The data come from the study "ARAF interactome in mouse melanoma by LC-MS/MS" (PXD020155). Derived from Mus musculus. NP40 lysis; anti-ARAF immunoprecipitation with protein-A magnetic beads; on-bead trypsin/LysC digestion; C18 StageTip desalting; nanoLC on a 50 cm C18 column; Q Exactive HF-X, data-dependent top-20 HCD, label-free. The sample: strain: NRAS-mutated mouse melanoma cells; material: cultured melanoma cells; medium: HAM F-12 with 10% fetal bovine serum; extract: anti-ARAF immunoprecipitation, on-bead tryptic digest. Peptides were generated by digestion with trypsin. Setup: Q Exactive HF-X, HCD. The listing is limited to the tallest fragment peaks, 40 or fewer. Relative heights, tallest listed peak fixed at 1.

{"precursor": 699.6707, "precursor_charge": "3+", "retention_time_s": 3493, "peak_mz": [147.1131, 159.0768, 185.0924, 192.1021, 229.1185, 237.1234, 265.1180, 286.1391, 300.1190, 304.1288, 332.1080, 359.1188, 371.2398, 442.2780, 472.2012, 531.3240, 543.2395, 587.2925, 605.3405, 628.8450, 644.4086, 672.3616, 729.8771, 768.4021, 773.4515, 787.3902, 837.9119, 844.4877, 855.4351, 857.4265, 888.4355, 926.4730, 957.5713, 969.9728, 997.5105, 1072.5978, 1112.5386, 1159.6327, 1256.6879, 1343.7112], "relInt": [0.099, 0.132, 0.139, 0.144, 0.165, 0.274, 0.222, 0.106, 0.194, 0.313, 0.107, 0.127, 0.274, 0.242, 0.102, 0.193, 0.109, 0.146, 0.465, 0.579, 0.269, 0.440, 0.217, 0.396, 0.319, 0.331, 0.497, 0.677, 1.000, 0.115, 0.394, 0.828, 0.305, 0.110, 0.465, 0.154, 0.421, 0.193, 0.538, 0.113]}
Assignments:
y1 +K: 147.1131
y4 +RLD: 531.3240
y5 +I: 644.4086
y6 +E: 773.4515
y7 +A: 844.4877
y8 +I: 957.5713
y9 +D: 1072.5978
y10 +S: 1159.6327
y11 +P: 1256.6879
y11(2+): 628.8450
y12 +S: 1343.7112
y12(2+): 672.3616
y13(2+) +D: 729.8771
y14(2+) +D: 787.3902
y15(2+) +T: 837.9119
y16(2+) +T: 888.4355
y17(2+) +Y: 969.9728
b2 +GT: 159.0768
b3-H2O: 304.1288
int. SP: 185.0924
int. DI: 229.1185
int. TY-CO: 237.1234
int. TY: 265.1180
int. DSP: 300.1190
int. TDD: 332.1080
Call: GTYTTDDSPSDIAEIRLDK
Chance of being right: 99%
Elemental formula: C88H141N23O36
Measured neutral mass: 2095.990 Da